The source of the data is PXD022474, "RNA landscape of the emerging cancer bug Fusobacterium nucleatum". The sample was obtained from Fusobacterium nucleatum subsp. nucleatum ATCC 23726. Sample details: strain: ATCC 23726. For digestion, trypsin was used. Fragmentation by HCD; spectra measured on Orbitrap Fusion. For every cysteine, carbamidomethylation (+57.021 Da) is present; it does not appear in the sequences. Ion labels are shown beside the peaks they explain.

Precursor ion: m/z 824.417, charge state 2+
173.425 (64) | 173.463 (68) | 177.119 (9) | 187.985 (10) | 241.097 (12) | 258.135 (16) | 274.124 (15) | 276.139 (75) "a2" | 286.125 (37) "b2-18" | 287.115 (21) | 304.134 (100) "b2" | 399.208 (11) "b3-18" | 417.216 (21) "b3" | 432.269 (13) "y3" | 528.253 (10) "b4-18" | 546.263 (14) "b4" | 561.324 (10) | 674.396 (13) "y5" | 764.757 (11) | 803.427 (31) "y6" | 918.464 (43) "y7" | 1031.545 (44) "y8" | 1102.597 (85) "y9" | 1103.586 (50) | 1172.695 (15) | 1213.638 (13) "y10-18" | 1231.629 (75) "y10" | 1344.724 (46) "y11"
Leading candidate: (+42.01)-NFLEALDELEREK - 75%